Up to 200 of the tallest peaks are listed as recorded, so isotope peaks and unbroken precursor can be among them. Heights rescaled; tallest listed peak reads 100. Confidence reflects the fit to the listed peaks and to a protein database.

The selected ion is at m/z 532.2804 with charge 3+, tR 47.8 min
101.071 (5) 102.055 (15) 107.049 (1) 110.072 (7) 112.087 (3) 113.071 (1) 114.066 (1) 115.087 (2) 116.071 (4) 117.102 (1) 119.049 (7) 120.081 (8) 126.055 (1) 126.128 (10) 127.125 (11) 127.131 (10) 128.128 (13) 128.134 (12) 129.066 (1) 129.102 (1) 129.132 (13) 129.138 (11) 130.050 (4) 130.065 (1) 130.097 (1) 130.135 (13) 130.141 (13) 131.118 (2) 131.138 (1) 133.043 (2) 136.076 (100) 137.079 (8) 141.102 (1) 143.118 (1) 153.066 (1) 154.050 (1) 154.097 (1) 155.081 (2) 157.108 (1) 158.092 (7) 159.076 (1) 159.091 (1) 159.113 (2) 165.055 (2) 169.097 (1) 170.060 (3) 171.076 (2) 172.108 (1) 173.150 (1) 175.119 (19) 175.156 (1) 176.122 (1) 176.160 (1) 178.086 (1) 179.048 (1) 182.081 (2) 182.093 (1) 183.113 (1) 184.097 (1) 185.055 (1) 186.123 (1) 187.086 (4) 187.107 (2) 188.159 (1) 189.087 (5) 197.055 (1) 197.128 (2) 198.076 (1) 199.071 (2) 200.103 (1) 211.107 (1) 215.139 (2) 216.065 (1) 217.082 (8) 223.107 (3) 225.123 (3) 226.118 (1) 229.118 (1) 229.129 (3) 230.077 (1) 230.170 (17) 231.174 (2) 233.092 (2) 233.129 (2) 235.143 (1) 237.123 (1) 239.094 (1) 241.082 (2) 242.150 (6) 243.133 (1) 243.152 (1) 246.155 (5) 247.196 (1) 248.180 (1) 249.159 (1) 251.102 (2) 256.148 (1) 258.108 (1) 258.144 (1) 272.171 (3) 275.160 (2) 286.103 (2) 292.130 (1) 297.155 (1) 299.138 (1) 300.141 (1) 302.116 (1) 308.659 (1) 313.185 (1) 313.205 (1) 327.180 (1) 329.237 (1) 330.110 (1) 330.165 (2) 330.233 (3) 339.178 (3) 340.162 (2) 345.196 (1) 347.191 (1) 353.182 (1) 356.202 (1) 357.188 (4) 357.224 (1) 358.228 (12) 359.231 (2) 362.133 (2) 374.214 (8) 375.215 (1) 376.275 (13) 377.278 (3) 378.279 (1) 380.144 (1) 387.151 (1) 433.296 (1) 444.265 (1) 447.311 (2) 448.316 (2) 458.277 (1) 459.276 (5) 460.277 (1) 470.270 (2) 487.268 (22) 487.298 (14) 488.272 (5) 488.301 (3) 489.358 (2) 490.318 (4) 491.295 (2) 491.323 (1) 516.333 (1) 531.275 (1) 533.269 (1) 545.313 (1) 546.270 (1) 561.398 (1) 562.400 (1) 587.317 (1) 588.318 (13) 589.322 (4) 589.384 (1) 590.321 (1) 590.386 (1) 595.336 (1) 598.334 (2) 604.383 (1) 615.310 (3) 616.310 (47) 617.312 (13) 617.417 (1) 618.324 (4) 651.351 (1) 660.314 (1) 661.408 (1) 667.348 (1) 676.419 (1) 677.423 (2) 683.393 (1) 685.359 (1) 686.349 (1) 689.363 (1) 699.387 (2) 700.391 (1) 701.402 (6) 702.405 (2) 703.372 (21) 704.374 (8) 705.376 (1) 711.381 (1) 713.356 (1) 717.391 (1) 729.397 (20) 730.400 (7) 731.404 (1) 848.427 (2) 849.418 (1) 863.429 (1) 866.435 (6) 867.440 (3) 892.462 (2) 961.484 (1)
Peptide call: [+229.1629]-QEELYSELQAR
Certainty: 0.99
PTMs: a TMT 6/10/11-plex tag on the N-terminus; Formula: C66[13C]4H112N17[15N]O24; Explained intensity: 75%; Backbone bonds with an ion: 9 of 10; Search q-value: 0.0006; Protein match: Plectin (PLEC, Q15149); Position in protein: 3358-3368; Protein's organism: Homo sapiens; Order not shown by the fragments: S6-E7
Annotation: 101.071: imm(Q) | 102.055: imm(E) | 112.087: imm(R-NH3) | 126.128: reporter | 127.125: reporter | 127.131: reporter | 128.128: reporter | 128.134: reporter | 129.132: reporter | 129.138: reporter | 130.135: reporter | 130.141: reporter | 131.138: reporter | 136.076: imm(Y) | 137.079: imm(Y) isotope | 157.108: y1-H2O | 158.092: y1-NH3 | 172.108: internal QA-CO | 175.119: y1 | 176.122: y1 isotope | 189.087: internal SE-CO | 199.071: internal SE-H2O | 200.103: internal QA | 215.139: internal EL-CO | 217.082: internal SE | 223.107: internal YS-CO | 225.123: internal EL-H2O | 229.129: y2-NH3 | 230.170: intact tag | 231.174: intact tag isotope | 233.092: internal YS-H2O | 242.150: internal LQ | 243.133: internal EL | 243.152: internal LQ isotope | 246.155: y2 | 251.102: internal YS | 313.185: internal LQA | 327.180: y8+++ | 330.165: internal SEL | 330.233: a1 | 356.202: y3-H2O | 357.188: y3-NH3 | 358.228: b1 | 359.231: b1 isotope | 362.133: internal YSE-H2O | 374.214: y3 | 375.215: y3 isotope | 380.144: internal YSE | 459.276: a2 | 460.277: a2 isotope | 470.270: y4-NH3 | 487.268: b2 | 487.298: y4 | 488.272: b2 isotope | 488.301: y4 isotope | 546.270: y9-NH3++ | 588.318: a3 | 589.322: a3 isotope | 590.321: a3 2nd isotope | 598.334: y5-H2O | 616.310: b3 | 617.312: b3 isotope | 685.359: y6-H2O | 686.349: y6-NH3 | 701.402: a4 | 702.405: a4 isotope | 703.372: y6 | 704.374: y6 isotope | 705.376: y6 2nd isotope | 711.381: b4-H2O | 729.397: b4 | 730.400: b4 isotope | 731.404: b4 2nd isotope | 848.427: y7-H2O | 866.435: y7 | 867.440: y7 isotope | 892.462: b5 | 961.484: b6-H2O

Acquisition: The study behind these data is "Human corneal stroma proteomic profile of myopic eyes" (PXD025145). The sample derives from Homo sapiens. Sample conditions: run type: fraction series; material: corneal stroma tissue (surgical lenticule); clinical group: myopia; tmt channels: low myopia (3 pools) and high myopia (3 pools); fraction: fraction 2. The digestion used trypsin. Recorded with HCD fragmentation (instrument: Q Exactive).